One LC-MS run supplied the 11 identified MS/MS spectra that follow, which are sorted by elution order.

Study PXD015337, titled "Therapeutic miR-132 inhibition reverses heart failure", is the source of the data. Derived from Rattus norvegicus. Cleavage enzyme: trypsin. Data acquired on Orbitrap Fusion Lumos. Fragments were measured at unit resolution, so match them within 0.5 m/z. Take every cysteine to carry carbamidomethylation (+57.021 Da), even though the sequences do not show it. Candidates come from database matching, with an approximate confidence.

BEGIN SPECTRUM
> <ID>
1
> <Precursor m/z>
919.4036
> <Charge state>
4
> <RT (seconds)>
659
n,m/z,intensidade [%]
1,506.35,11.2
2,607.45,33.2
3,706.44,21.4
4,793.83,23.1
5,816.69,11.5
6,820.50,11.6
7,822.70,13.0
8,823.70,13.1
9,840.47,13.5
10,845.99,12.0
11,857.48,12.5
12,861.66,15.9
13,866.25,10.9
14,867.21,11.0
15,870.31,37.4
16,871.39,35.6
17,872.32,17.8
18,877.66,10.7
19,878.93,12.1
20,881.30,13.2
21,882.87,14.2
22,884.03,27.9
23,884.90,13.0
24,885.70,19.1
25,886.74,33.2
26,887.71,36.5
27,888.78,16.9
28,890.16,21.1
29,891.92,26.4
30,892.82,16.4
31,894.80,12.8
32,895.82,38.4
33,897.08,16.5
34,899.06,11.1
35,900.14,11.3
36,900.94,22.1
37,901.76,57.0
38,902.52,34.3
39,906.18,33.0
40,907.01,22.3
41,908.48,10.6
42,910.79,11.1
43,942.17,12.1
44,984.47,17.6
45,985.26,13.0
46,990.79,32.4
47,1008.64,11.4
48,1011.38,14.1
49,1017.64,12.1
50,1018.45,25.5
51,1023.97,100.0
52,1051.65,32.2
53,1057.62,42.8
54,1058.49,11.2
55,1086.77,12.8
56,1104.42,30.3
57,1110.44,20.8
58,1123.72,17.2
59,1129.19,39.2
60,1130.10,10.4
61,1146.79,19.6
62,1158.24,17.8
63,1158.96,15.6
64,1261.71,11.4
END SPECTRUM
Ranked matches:
- SNSGVSHQNSSTSEGDRSVCSQSSSNSSQVTSAGSGK [very likely, 90%]
Precursor error: +3.0 ppm
Backbone bonds with an ion: 6 of 36
Observed mass: 3673.585 Da
Order not shown by the fragments: S1-Q22, S23-N26, S27-Q29, S32-G34, S35-K37
Assignments: 1129.19 = b34 3+; 607.45 = y7; 990.79 = b29 3+; 706.44 = y8; 1146.79 = b22 2+; 1008.64 = y11; 506.35 = y6

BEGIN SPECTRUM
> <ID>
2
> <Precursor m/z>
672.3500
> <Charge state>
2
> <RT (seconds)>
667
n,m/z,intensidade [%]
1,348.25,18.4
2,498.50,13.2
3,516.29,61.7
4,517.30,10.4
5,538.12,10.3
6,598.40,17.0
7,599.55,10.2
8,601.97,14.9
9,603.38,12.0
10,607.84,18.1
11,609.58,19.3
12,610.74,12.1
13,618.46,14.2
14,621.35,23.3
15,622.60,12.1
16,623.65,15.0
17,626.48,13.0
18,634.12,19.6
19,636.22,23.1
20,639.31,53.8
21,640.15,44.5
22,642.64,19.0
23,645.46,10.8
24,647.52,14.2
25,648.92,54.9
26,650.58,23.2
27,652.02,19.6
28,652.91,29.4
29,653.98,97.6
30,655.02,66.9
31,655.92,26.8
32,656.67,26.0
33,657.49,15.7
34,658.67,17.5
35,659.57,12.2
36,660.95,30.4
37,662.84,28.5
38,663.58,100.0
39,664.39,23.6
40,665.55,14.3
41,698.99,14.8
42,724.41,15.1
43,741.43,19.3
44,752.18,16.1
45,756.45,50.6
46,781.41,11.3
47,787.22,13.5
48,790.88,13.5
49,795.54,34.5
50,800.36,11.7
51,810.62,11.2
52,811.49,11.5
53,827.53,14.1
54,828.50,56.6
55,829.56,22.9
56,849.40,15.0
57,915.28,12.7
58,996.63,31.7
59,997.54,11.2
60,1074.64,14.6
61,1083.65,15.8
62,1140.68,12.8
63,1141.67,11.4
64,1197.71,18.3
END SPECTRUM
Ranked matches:
- RLPSTDASPASGGK [near certain, 99%]
Precursor error: +1.0 ppm
Backbone bonds with an ion: 7 of 13
Observed mass: 1342.685 Da
Order not shown by the fragments: R1-L2, P3-A7, P9-A10
Assignments: 663.58 = p-H2O 2+; 516.29 = y6; 828.50 = b8; 996.63 = b10; 829.56 = b8 isotope; 741.43 = b7; 348.25 = y4; 1197.71 = b13; 1083.65 = b11; 724.41 = b7-NH3; 1074.64 = y12; 1140.68 = b12; 603.38 = y7; 811.49 = b8-NH3; 1141.67 = b12 isotope; 997.54 = b10 isotope; 517.30 = y6 isotope

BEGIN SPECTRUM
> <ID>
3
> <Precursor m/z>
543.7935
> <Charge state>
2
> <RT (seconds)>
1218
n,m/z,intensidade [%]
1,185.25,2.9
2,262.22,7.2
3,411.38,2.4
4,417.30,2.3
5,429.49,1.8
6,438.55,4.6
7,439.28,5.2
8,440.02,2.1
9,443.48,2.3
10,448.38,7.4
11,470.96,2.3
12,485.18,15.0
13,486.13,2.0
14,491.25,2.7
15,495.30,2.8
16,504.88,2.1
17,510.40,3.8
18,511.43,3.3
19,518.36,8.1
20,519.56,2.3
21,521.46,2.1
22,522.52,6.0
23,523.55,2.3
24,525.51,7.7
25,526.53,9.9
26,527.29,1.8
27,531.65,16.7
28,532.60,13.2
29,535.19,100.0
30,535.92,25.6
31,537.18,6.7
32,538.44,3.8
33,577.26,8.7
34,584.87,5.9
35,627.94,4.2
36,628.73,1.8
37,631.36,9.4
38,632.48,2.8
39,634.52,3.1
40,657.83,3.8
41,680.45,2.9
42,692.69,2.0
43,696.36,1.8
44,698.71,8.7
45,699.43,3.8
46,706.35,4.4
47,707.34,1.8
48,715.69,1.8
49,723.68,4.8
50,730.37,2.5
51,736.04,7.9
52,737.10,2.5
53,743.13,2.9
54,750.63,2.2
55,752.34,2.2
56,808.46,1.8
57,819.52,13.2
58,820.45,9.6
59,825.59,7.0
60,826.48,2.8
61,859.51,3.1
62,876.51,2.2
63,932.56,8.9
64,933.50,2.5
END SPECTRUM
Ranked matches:
- LLPSVGEESR [very likely, 85%]
- something unlisted [long shot, 15%]
Precursor error: +0.7 ppm
Backbone bonds with an ion: 4 of 9
Observed mass: 1085.572 Da
Order not shown by the fragments: L1-S4, G6-E7, S9-R10
Assignments: 535.19 = p-H2O 2+; 577.26 = y5; 262.22 = y2; 825.59 = b8; 510.40 = b5; 826.48 = b8 isotope; 411.38 = b4; 696.36 = b7

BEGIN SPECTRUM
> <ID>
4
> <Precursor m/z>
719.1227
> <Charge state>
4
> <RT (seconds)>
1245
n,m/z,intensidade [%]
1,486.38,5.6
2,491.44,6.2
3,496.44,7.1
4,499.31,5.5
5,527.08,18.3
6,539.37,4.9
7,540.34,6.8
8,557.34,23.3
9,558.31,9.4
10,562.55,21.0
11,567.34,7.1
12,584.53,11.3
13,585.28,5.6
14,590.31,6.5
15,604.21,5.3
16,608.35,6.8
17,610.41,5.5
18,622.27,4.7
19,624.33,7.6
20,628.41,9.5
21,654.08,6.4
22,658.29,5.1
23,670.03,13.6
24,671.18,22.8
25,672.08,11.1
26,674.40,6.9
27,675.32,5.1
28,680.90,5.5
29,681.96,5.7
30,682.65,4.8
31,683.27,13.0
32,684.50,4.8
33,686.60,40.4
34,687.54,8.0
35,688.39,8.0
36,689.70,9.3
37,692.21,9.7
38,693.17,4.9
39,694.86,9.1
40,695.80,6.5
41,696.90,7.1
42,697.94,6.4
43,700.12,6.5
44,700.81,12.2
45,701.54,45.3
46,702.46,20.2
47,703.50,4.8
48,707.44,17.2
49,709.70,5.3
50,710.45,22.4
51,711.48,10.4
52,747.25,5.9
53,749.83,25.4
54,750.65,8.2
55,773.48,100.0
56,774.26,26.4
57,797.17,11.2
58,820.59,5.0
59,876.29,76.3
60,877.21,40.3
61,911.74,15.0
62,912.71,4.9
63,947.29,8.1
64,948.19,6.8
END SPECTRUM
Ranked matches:
- ASQQAAAPQQAAPGQPQQGSFVAHKEIK [very likely, 90%]
Precursor error: +1.3 ppm
Backbone bonds with an ion: 6 of 27
Observed mass: 2872.462 Da
Order not shown by the fragments: A1-A6, P8-Q10, P13-P16, Q17-K28
Assignments: 773.48 = y22 3+; 876.29 = y16 2+; 686.60 = y12 2+; 557.34 = b6; 707.44 = y6-H2O or b8-H2O; 911.74 = y17 2+; 584.53 = y16 3+; 628.41 = b7; 558.31 = b6 isotope; 947.29 = y18 2+

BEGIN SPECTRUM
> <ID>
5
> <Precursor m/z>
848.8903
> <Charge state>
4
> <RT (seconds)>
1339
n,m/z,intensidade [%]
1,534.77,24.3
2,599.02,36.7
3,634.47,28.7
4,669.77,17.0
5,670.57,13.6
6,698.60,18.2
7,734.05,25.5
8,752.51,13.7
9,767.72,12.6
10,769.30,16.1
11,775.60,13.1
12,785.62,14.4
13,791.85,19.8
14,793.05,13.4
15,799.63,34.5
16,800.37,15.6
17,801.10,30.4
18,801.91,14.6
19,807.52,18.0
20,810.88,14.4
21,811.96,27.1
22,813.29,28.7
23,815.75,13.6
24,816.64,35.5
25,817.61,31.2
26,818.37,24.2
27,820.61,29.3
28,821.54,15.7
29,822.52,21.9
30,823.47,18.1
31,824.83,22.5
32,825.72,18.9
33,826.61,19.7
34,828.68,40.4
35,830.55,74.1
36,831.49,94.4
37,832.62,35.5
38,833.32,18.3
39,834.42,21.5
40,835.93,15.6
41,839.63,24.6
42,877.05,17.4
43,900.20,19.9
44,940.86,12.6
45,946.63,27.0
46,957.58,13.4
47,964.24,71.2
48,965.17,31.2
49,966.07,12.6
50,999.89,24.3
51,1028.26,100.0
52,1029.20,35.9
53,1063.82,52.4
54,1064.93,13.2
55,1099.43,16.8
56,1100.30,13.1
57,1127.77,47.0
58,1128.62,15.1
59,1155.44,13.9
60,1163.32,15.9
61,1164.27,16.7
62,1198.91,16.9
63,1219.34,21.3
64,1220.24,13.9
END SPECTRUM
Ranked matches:
- RPEDECPIAAGAAGAPASRGDEEEPDSAPEKGR [very likely, 90%]
Precursor error: -0.4 ppm
Backbone bonds with an ion: 9 of 32
Observed mass: 3391.532 Da
Order not shown by the fragments: R1-I8, P16-E24, P25-R33
Assignments: 1028.26 = y20 2+; 964.24 = y18 2+; 1063.82 = y21 2+; 1127.77 = y23 2+; 599.02 = b11 2+; 799.63 = y25 3+; 634.47 = b12 2+; 734.05 = b15 2+; 534.77 = b9 2+; 1219.34 = b24 2+; 698.60 = b14 2+; 669.77 = b13 2+; 1198.91 = y25 2+; 769.30 = b6-H2O; 1163.32 = y24 2+

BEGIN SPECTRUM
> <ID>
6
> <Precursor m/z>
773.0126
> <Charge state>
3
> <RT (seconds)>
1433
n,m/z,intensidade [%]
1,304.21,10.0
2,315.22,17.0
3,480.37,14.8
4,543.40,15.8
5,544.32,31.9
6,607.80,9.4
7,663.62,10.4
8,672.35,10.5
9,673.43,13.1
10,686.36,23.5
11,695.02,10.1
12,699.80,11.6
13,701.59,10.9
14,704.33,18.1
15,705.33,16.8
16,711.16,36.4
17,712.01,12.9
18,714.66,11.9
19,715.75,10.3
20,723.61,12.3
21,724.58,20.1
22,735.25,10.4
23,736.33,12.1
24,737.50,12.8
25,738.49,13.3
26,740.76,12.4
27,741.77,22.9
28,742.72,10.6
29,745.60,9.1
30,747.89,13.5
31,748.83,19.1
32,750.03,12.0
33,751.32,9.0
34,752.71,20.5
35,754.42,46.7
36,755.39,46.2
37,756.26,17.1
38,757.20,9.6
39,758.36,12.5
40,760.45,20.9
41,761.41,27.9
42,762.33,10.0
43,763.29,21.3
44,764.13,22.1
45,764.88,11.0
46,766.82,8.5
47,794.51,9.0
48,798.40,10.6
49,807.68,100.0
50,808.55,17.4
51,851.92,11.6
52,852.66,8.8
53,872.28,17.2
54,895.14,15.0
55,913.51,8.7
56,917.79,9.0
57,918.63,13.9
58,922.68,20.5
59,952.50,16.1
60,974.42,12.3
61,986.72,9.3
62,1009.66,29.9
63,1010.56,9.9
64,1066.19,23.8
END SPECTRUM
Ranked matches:
- DTEQTEPEQREPTPYPDER [very likely, 90%]
Precursor error: +0.8 ppm
Backbone bonds with an ion: 6 of 18
Observed mass: 2316.016 Da
Order not shown by the fragments: D1-E3, T5-E6, P7-R10, P12-D17, E18-R19
Assignments: 807.68 = y13 2+; 922.68 = y15 2+; 704.33 = b6; 974.42 = y8; 672.35 = b11 2+; 304.21 = y2; 607.80 = b10 2+; 986.72 = y16 2+

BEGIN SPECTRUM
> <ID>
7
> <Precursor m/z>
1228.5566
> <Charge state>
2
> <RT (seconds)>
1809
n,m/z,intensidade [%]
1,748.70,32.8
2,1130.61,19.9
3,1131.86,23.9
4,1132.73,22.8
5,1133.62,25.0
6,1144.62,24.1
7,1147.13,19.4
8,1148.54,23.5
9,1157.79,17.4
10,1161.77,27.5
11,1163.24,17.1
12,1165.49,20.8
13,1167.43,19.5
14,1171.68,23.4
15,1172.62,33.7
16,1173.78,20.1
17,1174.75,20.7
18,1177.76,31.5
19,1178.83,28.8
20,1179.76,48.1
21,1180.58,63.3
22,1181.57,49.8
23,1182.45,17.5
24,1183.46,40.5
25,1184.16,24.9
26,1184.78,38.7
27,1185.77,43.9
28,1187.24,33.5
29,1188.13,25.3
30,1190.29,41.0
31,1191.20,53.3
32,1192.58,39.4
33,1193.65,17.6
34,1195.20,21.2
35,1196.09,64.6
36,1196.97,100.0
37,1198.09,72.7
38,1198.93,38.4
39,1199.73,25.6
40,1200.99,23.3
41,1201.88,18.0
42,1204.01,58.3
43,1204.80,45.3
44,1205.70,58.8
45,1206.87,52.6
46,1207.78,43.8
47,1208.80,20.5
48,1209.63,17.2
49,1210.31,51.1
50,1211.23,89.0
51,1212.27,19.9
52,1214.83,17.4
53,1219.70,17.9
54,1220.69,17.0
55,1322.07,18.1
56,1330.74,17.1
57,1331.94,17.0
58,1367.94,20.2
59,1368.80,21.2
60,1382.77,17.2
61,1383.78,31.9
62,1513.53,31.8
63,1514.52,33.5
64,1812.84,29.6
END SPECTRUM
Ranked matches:
- TRENECHFYAGGQVYPGEVSR [very likely, 90%]
Precursor error: +0.5 ppm
Backbone bonds with an ion: 3 of 20
Observed mass: 2455.099 Da
Order not shown by the fragments: T1-F8, Y9-A10, G11-Y15, P16-R21
Assignments: 1812.84 = b15; 1148.54 = y11; 1130.61 = y11-H2O; 1382.77 = y13

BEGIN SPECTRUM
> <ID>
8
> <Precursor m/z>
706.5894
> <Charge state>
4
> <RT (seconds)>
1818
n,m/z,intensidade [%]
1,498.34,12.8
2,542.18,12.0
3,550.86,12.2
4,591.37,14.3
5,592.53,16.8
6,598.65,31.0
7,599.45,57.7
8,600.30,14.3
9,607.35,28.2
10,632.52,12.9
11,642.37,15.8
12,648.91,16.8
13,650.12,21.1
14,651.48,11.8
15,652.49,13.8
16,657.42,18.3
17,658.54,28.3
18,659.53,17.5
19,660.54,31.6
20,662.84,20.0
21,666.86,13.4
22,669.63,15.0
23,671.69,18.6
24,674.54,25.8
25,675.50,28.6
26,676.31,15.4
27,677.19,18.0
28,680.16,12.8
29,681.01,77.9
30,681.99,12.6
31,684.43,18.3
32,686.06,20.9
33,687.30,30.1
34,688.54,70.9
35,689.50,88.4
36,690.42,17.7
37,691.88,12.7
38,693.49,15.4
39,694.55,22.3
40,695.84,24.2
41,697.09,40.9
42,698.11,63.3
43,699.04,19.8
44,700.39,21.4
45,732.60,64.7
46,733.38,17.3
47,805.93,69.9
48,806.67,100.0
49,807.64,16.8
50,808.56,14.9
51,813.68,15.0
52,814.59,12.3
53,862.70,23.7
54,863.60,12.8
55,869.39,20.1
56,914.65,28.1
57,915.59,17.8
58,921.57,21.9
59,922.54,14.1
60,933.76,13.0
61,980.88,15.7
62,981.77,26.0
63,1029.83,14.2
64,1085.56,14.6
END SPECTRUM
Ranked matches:
- SMKPPGGESNDIFGSPEEGVPSSKPHR [very likely, 90%]
Precursor error: -0.3 ppm
Backbone bonds with an ion: 3 of 26
Observed mass: 2822.328 Da
Order not shown by the fragments: S1-D11, I12-F13, G14-S15, P16-R27
Assignments: 681.01 = b13 2+ or y19 3+; 805.93 = y15 2+ or b24 3+; 732.60 = y14 2+; 660.54 = y12 2+; 607.35 = b12 2+ or y5-NH3; 862.70 = y16 2+; 550.86 = b11 2+

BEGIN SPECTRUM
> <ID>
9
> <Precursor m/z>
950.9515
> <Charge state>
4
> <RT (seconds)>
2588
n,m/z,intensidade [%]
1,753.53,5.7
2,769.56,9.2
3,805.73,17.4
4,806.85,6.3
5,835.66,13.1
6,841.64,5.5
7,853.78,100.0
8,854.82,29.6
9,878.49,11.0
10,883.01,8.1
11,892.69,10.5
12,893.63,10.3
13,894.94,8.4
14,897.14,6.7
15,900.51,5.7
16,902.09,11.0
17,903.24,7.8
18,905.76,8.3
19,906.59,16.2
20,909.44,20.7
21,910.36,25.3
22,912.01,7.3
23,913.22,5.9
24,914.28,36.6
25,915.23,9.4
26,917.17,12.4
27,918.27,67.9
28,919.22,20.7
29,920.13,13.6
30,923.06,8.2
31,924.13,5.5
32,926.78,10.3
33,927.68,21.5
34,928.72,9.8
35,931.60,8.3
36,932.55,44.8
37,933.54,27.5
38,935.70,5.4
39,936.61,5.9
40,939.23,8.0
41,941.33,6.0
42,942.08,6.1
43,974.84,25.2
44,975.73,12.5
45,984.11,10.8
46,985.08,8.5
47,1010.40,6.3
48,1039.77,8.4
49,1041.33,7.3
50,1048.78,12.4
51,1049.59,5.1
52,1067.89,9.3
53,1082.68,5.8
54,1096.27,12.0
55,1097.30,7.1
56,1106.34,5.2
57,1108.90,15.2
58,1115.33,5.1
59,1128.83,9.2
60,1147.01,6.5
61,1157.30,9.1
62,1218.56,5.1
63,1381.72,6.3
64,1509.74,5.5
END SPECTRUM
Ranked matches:
- GEGESPPVNGADEAAGATGDAIEPAPPSQEAEAKGEVAPK [very likely, 90%]
Precursor error: +2.9 ppm
Backbone bonds with an ion: 10 of 39
Observed mass: 3799.777 Da
Order not shown by the fragments: G1-V8, N9-A15, G16-A17, D20-A21, P24-A25, P26-Q29, E30-K40
Assignments: 853.78 = y17 2+; 918.27 = y18 2+ or b21-H2O 2+; 974.84 = y19 2+ or b22-H2O 2+; 927.68 = b21 2+; 1048.78 = b23 2+; 1096.27 = y22 2+; 984.11 = b22 2+; 1067.89 = y21 2+; 1128.83 = y11; 769.56 = y15 2+; 883.01 = b20-H2O 2+; 1381.72 = b15; 753.53 = b8; 1509.74 = b17

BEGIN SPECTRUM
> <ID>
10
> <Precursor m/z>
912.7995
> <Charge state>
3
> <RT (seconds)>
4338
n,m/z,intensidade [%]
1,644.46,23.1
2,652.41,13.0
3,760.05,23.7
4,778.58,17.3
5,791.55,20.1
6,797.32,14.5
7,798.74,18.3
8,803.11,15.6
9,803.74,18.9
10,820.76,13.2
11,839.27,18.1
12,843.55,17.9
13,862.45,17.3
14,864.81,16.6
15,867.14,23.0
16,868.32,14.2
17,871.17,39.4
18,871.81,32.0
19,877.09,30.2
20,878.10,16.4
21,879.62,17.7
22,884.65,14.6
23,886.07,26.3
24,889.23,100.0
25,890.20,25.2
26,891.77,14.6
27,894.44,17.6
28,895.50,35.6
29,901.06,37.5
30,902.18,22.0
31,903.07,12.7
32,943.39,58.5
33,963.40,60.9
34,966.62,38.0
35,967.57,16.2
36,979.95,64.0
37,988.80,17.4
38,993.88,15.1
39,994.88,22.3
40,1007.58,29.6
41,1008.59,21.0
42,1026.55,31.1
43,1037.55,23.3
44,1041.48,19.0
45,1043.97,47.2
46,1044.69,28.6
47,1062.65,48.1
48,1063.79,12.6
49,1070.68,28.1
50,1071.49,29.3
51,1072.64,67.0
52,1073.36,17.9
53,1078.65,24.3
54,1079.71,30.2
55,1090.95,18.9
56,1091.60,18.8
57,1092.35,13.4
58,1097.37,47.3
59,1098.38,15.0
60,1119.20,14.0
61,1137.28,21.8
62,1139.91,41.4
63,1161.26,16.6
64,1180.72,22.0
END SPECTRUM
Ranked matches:
- EGKLQPHEFQGGTFTISNLGMFGIK [very likely, 90%]
Precursor error: +0.9 ppm
Backbone bonds with an ion: 8 of 24
Observed mass: 2735.377 Da
Order not shown by the fragments: E1-Q5, P6-F14, N18-L19, F22-K25
Assignments: 966.62 = y9; 1079.71 = y10; 1071.49 = b20 2+; 886.07 = b16 2+; 1180.72 = y11; 1137.28 = b21 2+; 1090.95 = y20 2+; 879.62 = y8; 967.57 = y9 isotope; 652.41 = y6

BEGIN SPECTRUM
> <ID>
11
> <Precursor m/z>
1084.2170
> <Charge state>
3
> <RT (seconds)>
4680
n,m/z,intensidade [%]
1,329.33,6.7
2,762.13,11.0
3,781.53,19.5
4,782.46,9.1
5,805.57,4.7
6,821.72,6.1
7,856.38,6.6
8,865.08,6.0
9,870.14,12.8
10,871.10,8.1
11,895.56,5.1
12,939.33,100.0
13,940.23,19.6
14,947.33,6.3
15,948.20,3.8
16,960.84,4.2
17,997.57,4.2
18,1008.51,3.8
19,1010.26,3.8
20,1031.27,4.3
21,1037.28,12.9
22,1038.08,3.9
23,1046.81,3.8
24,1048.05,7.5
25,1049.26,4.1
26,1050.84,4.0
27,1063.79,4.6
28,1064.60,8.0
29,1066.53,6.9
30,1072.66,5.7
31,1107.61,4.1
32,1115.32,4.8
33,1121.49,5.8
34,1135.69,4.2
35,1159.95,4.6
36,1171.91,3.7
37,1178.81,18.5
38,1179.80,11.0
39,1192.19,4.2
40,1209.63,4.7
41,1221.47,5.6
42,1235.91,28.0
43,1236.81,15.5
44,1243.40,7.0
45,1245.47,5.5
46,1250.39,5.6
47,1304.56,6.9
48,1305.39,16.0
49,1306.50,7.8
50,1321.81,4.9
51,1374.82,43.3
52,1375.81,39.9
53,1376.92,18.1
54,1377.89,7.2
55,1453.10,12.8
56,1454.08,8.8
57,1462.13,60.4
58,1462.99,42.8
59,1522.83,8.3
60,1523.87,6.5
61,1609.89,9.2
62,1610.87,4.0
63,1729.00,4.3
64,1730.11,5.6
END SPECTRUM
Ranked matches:
- VYSLFREPDAPVPGLSPSEWNQPGQGIPGR [very likely, 90%]
Precursor error: +2.6 ppm
Backbone bonds with an ion: 11 of 29
Observed mass: 3249.629 Da
Order not shown by the fragments: V1-R6, P8-D9, P11-V12, P13-L15, P17-E19, W20-N21, P23-I27, P28-R30
Assignments: 939.33 = y18 2+; 1462.13 = b27 2+; 1374.82 = b12; 1375.81 = b12 isotope; 1235.91 = b22 2+; 781.53 = y8; 1178.81 = y23 2+ or b10; 1037.28 = y20 2+; 1453.10 = b27-H2O 2+; 762.13 = y14 2+; 1609.89 = y15; 782.46 = y8 isotope; 1522.83 = y14; 1243.40 = y24 2+; 329.33 = y3; 1523.87 = y14 isotope; 821.72 = b15 2+; 865.08 = b16 2+; 1072.66 = y21 2+; 1730.11 = b16 isotope; 895.56 = b7; 805.57 = y15 2+; 1209.63 = y11; 1063.79 = y21-H2O 2+; 1729.00 = b16; 1107.61 = b9; 1610.87 = y15 isotope; 1171.91 = b21 2+